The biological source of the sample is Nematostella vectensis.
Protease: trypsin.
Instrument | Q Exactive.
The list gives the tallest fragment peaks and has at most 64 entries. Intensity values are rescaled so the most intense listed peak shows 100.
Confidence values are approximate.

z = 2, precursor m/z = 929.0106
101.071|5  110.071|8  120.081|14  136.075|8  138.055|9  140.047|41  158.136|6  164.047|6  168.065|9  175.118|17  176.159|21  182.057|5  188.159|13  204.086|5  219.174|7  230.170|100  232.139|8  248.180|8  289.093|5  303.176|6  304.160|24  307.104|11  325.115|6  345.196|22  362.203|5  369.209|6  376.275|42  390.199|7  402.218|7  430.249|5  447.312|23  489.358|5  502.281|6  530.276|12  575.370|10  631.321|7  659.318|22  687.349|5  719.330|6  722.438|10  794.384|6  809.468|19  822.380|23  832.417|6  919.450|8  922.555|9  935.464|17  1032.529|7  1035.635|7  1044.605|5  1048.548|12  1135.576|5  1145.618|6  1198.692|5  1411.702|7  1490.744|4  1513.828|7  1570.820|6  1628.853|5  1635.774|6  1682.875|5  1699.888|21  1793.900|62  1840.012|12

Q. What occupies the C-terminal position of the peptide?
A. Lysine, K.

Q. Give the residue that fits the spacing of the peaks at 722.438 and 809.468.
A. The gap equals 87.030 and corresponds to serine (S), which has a residue mass of 87.032.

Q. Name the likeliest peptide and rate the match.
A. (+229.16)-DGQEYLLSFQAK(+229.16) (99%)

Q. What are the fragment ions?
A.
101.071: imm. Q
120.081: imm. F
136.075: imm. Y
230.170: cleaved tag
345.196: b1
376.275: y1
402.218: b2
447.312: y2
502.281: a3
530.276: b3
575.370: y3
631.321: a4
659.318: b4
722.438: y4
794.384: a5
809.468: y5
822.380: b5
922.555: y6
935.464: b6
1035.635: y7
1048.548: b7
1135.576: b8
1198.692: y8

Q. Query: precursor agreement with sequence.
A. Calc. m/z 929.0116, error -1.0 ppm.

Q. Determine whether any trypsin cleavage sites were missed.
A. No, none.

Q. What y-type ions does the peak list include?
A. y1, y2, y3, y4, y5, y6, y7 and y8.